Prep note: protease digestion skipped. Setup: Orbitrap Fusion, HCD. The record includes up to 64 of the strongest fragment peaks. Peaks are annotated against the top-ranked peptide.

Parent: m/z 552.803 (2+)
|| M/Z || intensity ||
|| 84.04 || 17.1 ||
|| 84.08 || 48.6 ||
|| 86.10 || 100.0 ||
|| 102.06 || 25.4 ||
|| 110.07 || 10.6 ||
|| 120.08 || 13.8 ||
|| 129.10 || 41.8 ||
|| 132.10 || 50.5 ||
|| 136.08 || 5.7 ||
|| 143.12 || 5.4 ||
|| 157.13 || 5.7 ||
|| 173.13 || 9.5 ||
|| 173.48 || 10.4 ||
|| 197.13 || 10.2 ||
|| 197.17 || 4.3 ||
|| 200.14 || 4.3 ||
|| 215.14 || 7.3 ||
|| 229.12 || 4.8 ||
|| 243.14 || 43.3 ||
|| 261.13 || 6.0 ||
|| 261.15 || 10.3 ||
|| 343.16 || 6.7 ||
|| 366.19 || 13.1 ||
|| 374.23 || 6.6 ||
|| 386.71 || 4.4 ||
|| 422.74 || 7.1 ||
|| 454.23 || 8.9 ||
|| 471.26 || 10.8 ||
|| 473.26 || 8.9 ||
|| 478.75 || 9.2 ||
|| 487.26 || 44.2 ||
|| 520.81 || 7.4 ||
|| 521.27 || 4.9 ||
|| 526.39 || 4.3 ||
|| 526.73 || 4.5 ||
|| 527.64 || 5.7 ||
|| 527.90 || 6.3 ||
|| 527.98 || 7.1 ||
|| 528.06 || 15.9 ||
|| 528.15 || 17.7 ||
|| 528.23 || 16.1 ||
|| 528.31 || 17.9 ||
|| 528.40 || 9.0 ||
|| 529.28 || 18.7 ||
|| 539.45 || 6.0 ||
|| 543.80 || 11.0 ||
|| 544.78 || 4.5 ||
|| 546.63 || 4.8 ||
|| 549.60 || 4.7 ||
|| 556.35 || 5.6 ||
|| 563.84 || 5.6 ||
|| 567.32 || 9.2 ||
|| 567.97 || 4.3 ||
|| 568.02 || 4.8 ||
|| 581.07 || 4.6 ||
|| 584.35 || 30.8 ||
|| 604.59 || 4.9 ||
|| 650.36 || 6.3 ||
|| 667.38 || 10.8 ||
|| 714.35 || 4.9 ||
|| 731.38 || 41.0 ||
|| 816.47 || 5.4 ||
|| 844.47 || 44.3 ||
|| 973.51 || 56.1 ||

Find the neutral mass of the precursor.
Applying (m/z − 1.00728) × 2 yields 1103.591 Da.

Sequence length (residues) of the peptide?
Residues: 9.

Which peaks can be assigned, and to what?
  132.10 y(1)
  261.15 y(2)
  374.23 y(3)
  521.27 y(4)
  471.26 b(4)
  584.35 b(5)
  731.38 b(6)
  366.19 b(6)(2+)
  844.47 b(7)
  422.74 b(7)(2+)
  973.51 b(8)
  487.26 b(8)(2+)
  243.14 y(2)-H2O
  454.23 b(4)-NH3
  567.32 b(5)-NH3
  667.38 b(6)-CH4SO
  714.35 b(6)-NH3
  478.75 b(8)-NH3(2+)
  556.35 a(5)
  816.47 a(7)
  520.81 precursor-CH4SO(2+)
  543.80 precursor-H2O(2+)
  229.12 int. LD
  261.13 int. LM(+15.99)
  343.16 int. LDN
  84.04 Imm-E-H2O
  84.08 Imm-K-NH3
  86.10 Imm-L/I
  102.06 Imm-E

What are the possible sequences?
- KLDNLM(+15.99)LEL (99%)

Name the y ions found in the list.
y1, y2, y3 and y4.

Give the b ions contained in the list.
b4, b5, b6, b7 and b8.

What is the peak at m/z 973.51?
For m/z 973.51, the assignment is b(8): the first 8 residues (KLDNLMLE), charge 1+.

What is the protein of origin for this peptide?
Gamma-enolase (ENO2, P09104), residues 89 to 97.